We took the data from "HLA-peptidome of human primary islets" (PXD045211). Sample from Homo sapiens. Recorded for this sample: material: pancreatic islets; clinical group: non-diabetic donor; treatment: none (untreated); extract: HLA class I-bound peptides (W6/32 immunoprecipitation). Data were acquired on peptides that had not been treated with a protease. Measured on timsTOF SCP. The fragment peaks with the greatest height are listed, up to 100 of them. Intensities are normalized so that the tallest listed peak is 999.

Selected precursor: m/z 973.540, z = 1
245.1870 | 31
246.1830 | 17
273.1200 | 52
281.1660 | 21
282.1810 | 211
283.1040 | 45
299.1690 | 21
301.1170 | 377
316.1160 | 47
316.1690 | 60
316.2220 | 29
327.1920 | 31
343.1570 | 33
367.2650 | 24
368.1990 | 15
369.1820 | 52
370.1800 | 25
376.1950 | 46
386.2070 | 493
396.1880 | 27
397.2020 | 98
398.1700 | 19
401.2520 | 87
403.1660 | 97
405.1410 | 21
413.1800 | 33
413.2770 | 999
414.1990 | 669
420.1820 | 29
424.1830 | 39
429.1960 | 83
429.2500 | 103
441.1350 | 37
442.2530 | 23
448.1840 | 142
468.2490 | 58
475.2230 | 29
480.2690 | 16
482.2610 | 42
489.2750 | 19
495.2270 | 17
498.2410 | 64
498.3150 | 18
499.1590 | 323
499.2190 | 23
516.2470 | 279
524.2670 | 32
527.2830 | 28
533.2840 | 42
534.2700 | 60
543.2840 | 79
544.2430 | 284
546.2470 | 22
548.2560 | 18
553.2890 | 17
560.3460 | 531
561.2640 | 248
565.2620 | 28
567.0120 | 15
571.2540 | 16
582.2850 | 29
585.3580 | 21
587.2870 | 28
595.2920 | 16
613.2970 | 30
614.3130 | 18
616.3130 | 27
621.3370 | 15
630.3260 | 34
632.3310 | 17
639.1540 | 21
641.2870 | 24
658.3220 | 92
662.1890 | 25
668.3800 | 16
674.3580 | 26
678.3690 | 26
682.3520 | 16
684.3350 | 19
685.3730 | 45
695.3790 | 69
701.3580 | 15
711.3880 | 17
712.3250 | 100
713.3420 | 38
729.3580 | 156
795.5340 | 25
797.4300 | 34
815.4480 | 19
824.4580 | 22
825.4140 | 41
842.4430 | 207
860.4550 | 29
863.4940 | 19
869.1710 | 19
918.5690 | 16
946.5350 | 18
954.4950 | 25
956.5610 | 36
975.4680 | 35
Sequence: DANIFPALI, very high, 99%
PTMs: none; Monoisotopic mass: 972.5280 Da; Matched intensity: 60%; Backbone bonds with an ion: 6 of 8; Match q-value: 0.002; Observed mass: 972.533 Da; Residues whose order the peaks leave open: D1-N3
Fragment ions: 245.1870 (y(2)), 273.1200 (a(3)), 282.1810 (int. PAL), 299.1690 (int. ANI), 301.1170 (b(3)), 316.1690 (int. FPA), 316.2220 (y(3)), 386.2070 (a(4)), 396.1880 (b(4)-H2O), 413.2770 (y(4)), 414.1990 (b(4)), 429.2500 (int. IFPA), 544.2430 (b(5)-NH3), 560.3460 (y(5)), 561.2640 (b(5)), 630.3260 (a(6)), 658.3220 (b(6)), 701.3580 (a(7)), 712.3250 (b(7)-NH3), 729.3580 (b(7)), 825.4140 (b(8)-NH3), 842.4430 (b(8))